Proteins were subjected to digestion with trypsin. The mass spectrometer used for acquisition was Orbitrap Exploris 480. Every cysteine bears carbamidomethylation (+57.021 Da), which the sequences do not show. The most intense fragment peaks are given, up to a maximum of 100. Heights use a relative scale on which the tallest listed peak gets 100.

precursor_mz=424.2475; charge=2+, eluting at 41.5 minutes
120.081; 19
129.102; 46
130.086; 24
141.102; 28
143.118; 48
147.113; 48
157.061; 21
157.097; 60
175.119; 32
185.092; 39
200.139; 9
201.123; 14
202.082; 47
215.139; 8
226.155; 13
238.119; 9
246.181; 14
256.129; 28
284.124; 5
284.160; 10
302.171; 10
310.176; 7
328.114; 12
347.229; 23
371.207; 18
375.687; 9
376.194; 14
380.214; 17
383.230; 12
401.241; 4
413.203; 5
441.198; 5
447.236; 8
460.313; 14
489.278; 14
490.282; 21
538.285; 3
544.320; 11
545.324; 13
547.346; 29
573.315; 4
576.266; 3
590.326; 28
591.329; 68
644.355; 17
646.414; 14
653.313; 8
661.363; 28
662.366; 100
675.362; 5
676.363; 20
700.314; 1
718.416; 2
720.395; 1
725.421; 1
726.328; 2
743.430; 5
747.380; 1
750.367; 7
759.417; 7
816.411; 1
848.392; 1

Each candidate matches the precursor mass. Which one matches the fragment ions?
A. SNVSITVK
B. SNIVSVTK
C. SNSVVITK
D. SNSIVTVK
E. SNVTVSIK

A, i.e. SNVSITVK. b and y ions matched: 7 for A, 4 for B, 4 for C, 5 for D and 5 for E.

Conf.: near certain, 99%
Annotated peaks:
  147.113 y1+
  246.181 y2+
  347.229 y3+
  460.313 y4+
  547.346 y5+
  646.414 y6+
  202.082 b2+
  129.102 y1-H2O+
  130.086 y1-NH3+
  743.430 y7-NH3+
  284.124 b3-NH3+
  284.160 int. SIT-H2O
  302.171 int. SIT
  401.241 int. VSIT